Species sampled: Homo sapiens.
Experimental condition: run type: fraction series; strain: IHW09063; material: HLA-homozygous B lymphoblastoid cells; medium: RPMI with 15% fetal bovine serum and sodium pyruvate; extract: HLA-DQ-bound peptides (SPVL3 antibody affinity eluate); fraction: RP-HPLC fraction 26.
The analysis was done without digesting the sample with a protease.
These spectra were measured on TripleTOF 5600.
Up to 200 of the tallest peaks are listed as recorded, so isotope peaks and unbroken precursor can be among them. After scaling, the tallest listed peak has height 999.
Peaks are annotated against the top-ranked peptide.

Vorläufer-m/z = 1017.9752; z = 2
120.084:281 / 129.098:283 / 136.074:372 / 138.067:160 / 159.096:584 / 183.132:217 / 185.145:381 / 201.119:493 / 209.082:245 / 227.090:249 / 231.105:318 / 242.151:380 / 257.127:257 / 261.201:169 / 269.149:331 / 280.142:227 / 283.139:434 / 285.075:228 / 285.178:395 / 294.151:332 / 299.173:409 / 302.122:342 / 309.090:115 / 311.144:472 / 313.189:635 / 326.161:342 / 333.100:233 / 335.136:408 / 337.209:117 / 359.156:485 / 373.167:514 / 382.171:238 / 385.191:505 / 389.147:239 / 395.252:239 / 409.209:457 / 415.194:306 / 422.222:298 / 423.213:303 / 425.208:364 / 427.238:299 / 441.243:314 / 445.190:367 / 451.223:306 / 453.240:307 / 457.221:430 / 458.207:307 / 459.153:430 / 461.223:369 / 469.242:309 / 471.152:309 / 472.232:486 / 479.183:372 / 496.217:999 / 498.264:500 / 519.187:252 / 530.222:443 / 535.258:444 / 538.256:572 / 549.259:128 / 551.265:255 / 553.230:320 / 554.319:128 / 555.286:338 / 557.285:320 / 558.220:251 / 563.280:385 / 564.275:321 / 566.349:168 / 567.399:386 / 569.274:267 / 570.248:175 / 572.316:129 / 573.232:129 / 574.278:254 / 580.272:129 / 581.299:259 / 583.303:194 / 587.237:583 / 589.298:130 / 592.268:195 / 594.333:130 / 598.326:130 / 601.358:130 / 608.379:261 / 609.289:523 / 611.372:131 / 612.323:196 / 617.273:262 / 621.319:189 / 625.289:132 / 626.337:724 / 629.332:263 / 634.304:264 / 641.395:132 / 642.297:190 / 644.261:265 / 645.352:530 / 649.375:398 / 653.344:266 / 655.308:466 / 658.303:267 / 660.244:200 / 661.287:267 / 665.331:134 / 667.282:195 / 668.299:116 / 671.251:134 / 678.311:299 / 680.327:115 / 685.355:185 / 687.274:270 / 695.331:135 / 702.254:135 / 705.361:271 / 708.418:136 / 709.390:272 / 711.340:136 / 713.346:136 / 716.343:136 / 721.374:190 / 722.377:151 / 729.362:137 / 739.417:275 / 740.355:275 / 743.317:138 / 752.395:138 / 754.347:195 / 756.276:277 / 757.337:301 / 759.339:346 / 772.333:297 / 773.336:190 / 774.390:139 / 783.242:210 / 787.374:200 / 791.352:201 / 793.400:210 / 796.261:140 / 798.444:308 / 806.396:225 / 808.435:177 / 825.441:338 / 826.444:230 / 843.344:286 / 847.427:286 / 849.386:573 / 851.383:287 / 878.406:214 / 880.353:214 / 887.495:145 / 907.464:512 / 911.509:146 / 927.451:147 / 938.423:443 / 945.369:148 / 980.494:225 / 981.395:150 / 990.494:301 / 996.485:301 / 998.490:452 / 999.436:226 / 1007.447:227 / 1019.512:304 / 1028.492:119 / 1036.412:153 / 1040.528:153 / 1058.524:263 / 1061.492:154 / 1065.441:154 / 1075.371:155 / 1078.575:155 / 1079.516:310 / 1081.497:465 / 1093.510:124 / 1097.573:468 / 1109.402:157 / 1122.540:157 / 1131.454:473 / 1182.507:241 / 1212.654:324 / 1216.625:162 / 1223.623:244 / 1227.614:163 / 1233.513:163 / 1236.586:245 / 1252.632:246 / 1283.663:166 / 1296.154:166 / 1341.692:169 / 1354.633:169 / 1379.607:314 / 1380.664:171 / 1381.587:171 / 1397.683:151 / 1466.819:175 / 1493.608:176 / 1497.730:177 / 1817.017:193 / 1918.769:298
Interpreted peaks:
ion	m/z
b(2)	242.151
b(3)	299.173
b(5)	441.243
b(6)	555.286
b(7)	626.337
b(8)	739.417
b(11)	998.490
b(12)	1097.573
b(13)	1283.663
b(6)-NH3	538.256
b(7)-NH3	609.289
b(9)-H2O	808.435
b(11)-H2O	980.494
b(14)-H2O	1380.664
imm. F	120.084
Likeliest peptide: IQGAANALSGDVWDIDNEF
ID confidence: strong
Precursor error: +1.4 ppm | Intensity explained: 10% | Precursor neutral mass: 2033.936 Da